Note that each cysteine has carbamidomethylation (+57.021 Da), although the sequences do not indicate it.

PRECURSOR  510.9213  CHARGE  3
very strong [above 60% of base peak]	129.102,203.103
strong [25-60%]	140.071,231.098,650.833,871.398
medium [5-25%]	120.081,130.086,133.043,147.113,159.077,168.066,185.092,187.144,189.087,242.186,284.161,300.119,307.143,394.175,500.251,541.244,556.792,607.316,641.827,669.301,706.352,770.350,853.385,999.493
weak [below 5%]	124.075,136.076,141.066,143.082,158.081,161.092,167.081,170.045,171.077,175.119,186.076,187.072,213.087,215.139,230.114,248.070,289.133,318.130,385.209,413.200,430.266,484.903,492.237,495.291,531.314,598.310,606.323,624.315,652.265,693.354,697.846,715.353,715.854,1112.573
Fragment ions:
ion	m/z
y1	147.113
y2	307.143
y3	394.175
y4	541.244
y5	669.301
y6	770.350
y7	871.398
y8	999.493
y8++	500.251
y9	1112.573
y9++	556.792
y10++	607.316
y11++	650.833
y12++	715.353
b2	231.098
b3	318.130
y1-H2O	129.102
y1-NH3	130.086
y2-H2O	289.133
y7-H2O	853.385
y10-H2O++	598.310
y11-H2O++	641.827
y12-H2O++	706.352
b2-H2O	213.087
b3-H2O	300.119
a2	203.103
int(ST-CO)	161.092
int(ST-H2O)	171.077
int(TL-CO)	187.144
int(ST)	189.087
int(TL)	215.139
int(TQ)	230.114
int(LK)	242.186
int(SC)	248.070
int(STLK)	430.266
imm(F)	120.081
imm(C(cam))	133.043
y12++ 13C	715.854
Leading candidate: TESTLKTTQFSCK (very high, 99%)
Modified residues: only the fixed ones | Chemical formula: C64H107N17O24S | Calculated monoisotopic mass: 1529.7396 Da | Matched intensity: 78% | Backbone bonds with an ion: 12 of 12 | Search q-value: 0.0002 | Residues whose order the peaks leave open: none

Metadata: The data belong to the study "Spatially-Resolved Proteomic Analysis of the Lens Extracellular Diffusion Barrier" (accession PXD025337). Sample organism: Bos taurus. Recorded for this sample: material: lens cortex (laser capture microdissected). The protein sample was treated with trypsin for digestion. The mass spectrometer used was Q Exactive Plus, with HCD as the fragmentation method.